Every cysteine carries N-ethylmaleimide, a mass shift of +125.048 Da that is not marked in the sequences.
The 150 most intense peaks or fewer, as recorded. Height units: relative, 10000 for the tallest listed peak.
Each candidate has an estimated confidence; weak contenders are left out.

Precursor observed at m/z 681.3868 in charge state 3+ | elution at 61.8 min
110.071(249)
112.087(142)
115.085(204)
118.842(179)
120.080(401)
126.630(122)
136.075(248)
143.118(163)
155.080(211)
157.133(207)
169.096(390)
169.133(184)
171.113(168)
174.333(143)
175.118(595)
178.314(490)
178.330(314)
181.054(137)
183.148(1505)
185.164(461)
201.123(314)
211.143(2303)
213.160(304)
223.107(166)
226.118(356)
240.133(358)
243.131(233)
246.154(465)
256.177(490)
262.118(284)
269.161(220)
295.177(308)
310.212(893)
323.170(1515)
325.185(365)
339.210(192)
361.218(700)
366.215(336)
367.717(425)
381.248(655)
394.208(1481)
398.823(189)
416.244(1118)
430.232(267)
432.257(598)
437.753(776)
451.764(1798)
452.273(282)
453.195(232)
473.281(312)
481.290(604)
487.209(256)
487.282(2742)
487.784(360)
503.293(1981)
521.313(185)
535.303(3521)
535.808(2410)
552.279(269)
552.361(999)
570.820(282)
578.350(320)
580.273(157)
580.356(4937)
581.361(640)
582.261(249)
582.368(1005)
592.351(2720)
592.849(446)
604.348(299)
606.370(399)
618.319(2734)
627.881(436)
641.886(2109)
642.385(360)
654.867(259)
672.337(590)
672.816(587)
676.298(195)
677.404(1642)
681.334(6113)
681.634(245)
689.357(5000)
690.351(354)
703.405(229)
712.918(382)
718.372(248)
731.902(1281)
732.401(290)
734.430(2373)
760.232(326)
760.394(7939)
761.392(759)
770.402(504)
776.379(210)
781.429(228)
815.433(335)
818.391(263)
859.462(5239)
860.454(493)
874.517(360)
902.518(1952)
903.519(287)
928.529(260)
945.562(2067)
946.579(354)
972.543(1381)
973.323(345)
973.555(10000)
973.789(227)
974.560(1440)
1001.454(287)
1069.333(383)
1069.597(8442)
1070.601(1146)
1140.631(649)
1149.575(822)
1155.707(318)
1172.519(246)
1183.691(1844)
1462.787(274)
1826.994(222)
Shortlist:
#1 RVPQVPGPAAPLVAADAASVR [99%]
Molecular formula: C90H152N28O26; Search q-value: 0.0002; Protein: DUF974-domain-containing protein (FGENESH: predicted gene_4.192, A0A0K3CDD3); Location: 309-329; Taxon: Rhodotorula toruloides
Identified fragments:
  112.087 imm R-NH3
  120.080 b2-NH3++
  143.118 VA-CO internal
  155.080 PG internal
  169.096 PA internal
  171.113 VA internal
  175.118 y1
  183.148 PL-CO internal
  185.164 LV-CO internal
  211.143 PL internal
  213.160 LV internal
  226.118 PQ internal
  240.133 PAA internal
  256.177 b2
  310.212 PLV internal
  323.170 PGPA internal
  325.185 VPQ internal
  339.210 b6++
  361.218 y3
  367.717 b7++
  381.248 APLV internal
  394.208 PGPAA internal
  416.244 b8++
  430.232 y9++
  432.257 y4
  451.764 b9++
  481.290 b4
  487.282 b10++
  487.784 b10++ iso1
  503.293 y5
  535.303 y11++
  535.808 y11++ iso1
  552.361 a5
  570.820 y12++
  580.356 b5
  581.361 b5 iso1
  592.351 b12++
  592.849 b12++ iso1
  618.319 y6
  641.886 b13++
  642.385 b13++ iso1
  654.867 y14++
  672.337 y7-NH3
  677.404 b6
  689.357 y7
  712.918 b15++
  731.902 y16++
  732.401 y16++ iso1
  734.430 b7
  760.394 y8
  761.392 y8 iso1
  781.429 y17++
  859.462 y9
  902.518 b9
  903.519 b9 iso1
  945.562 a10
  972.543 y10
  973.555 b10
  974.560 b10 iso1
  1069.597 y11
  1070.601 y11 iso1
  1140.631 y12
  1183.691 b12
  1462.787 y16

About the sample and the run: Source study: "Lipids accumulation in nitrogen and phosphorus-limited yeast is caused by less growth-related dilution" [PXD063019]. The study covers Yarrowia lipolytica and Rhodotorula toruloides. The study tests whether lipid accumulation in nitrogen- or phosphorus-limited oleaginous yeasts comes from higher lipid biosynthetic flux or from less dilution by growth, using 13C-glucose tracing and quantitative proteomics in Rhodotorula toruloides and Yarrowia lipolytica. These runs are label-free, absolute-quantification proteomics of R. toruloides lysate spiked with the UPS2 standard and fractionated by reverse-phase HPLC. Sample conditions: strain: IFO0880; material: cells; method: label-free data-dependent acquisition, Orbitrap Fusion Lumos. The protein sample was treated with trypsin for digestion. Fragmentation used: HCD.